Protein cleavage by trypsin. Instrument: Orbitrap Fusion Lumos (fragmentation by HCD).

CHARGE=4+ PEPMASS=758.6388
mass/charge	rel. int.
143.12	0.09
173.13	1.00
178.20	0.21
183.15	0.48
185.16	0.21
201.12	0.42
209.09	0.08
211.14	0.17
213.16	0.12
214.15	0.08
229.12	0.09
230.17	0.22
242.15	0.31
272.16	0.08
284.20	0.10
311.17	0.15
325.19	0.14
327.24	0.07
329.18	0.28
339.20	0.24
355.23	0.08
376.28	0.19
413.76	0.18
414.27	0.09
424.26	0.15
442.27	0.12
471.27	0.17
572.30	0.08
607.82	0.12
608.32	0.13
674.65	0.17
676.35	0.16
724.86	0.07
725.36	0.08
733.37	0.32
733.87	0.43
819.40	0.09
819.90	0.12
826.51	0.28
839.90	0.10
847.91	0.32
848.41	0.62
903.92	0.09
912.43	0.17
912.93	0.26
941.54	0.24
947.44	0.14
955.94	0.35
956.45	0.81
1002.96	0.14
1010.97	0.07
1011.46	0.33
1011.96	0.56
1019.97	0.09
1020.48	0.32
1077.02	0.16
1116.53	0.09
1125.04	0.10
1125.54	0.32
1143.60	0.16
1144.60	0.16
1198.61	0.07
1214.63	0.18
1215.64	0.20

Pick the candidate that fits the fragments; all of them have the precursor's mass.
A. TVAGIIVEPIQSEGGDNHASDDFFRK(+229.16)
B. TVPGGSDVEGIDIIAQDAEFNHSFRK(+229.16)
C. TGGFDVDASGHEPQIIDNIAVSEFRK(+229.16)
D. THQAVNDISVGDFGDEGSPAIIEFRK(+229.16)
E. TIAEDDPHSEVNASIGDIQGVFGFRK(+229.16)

A, namely TVAGIIVEPIQSEGGDNHASDDFFRK(+229.16). For the b and y ions, the match counts are 21 for A, 2 for B, 1 for C, 1 for D and 2 for E.

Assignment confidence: 0.99
Fragment assignments: 376.28: y1 | 826.51: y4 | 413.76: y4++ | 941.54: y5 | 471.27: y5++ | 1143.60: y7 | 572.30: y7++ | 1214.63: y8 | 607.82: y8++ | 676.35: y9++ | 733.37: y10++ | 819.40: y12++ | 847.91: y13++ | 912.43: y14++ | 955.94: y15++ | 1019.97: y16++ | 1125.04: y18++ | 201.12: b2 | 272.16: b3 | 329.18: b4 | 442.27: b5 | 724.86: y10-NH3++ | 903.92: y14-NH3++ | 947.44: y15-NH3++ | 1010.97: y16-H2O++ | 1011.46: y16-NH3++ | 1116.53: y18-NH3++ | 311.17: b4-H2O | 424.26: b5-H2O | 173.13: a2 | 414.27: a5 | 183.15: internal PI-CO | 185.16: internal IV-CO | 211.14: internal PI | 213.16: internal IV | 214.15: internal IQ-CO | 229.12: internal VE | 242.15: internal IQ | 284.20: internal GII | 339.20: internal PIQ | 355.23: internal AGII | 230.17: whole tag | 608.32: y8++ isotope | 725.36: y10-NH3++ isotope | 733.87: y10++ isotope | 819.90: y12++ isotope | 848.41: y13++ isotope | 912.93: y14++ isotope | 1011.96: y16-NH3++ isotope | 1144.60: y7 isotope | 1215.64: y8 isotope